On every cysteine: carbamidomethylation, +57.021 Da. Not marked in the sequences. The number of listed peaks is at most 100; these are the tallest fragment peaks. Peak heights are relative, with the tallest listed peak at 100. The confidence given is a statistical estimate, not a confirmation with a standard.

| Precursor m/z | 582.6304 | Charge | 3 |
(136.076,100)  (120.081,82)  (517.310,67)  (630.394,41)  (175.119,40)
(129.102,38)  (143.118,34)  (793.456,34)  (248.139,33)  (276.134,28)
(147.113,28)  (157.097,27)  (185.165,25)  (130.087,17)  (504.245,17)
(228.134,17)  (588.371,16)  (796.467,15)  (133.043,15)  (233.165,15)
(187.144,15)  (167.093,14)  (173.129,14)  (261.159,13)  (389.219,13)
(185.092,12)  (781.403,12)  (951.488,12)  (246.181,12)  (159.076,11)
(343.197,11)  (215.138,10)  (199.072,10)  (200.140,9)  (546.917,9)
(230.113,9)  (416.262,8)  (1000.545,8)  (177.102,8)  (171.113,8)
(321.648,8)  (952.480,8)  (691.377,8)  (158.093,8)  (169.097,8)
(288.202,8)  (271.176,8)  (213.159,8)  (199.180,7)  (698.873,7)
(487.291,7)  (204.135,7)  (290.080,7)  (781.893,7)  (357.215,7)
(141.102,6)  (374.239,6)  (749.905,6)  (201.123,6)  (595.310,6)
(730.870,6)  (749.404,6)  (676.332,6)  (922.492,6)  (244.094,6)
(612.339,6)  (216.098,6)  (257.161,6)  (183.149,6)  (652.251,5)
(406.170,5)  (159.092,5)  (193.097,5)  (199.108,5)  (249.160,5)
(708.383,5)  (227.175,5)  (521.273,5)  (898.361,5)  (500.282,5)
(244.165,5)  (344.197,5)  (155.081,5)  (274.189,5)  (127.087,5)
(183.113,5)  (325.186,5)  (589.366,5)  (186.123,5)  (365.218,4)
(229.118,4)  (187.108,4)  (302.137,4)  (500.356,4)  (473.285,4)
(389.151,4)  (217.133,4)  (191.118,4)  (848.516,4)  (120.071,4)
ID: SPTSQEVM(ox)FLTIQVK with a sodium ion in place of a proton (+21.982 Da) (unlocalised)
ID confidence: 0.75
Alternative assignments: something unlisted, 0.25
Measured neutral mass: 1744.869 Da
Explained peaks:
m/z 120.081: imm(F)
m/z 129.102: y1-H2O
m/z 130.087: y1-NH3
m/z 147.113: y1
m/z 157.097: a2
m/z 185.092: b2
m/z 244.165: y4++
m/z 246.181: y2
m/z 357.215: y3-NH3
m/z 374.239: y3
m/z 588.371: y5
m/z 652.251: b6
m/z 698.873: y12-CH4SO++
m/z 730.870: y12++
m/z 749.404: y13-CH4SO++
m/z 749.905: y13-CH4SO++ isotope
m/z 781.403: y13++
m/z 848.516: y7
m/z 898.361: b8

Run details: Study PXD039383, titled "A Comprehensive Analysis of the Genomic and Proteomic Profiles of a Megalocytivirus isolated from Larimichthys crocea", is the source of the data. Derived from Megalocytivirus sp. Experimental condition: strain: FD201807; material: supernatant of virus-infected cells; genome: OQ475017. Digest: trypsin. Spectra were recorded on Q Exactive HF using HCD fragmentation.